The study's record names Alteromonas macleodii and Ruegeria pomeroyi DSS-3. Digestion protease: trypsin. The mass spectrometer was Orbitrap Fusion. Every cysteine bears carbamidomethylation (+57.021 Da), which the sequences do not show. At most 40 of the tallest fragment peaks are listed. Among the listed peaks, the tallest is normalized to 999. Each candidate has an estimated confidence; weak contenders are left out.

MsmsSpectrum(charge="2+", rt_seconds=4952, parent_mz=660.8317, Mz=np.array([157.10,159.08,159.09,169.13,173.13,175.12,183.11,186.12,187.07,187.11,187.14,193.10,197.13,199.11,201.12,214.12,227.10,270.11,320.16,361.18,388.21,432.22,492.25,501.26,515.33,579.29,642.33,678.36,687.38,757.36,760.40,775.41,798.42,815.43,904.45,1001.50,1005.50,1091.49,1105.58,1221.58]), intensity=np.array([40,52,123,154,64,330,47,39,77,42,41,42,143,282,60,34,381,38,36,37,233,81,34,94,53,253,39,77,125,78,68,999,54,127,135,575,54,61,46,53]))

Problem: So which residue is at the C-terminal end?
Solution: Arginine (R)

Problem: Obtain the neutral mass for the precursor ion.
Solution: 1319.649 Da, where the mass equals 2 times (m/z − 1.00728).

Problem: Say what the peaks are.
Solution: 157.10 (b2); 159.08 (internal-AD-CO); 169.13 (internal-PV-CO); 175.12 (y1); 187.07 (internal-AD); 197.13 (internal-PV); 199.11 (internal-PE-CO); 227.10 (internal-PE); 320.16 (b3); 361.18 (y3); 388.21 (y7^2); 432.22 (y4); 492.25 (y9-H2O^2); 501.26 (y9^2); 579.29 (y5); 678.36 (y6); 775.41 (y7); 904.45 (y8); 1001.50 (y9); 1221.58 (y11)

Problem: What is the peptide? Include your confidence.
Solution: VGYPEPVFAADR
Certainty: 99%

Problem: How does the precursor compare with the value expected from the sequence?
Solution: The calculated m/z comes out at 660.8328, for an error of -1.6 ppm.

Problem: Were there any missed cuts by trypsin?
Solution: Count: 0.

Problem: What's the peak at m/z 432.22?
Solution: It is y4 at m/z 432.22: the last 4 residues (AADR), charge 1+.

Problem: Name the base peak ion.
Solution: m/z 775.41 represents y7, namely the last 7 residues (PVFAADR), charge 1+.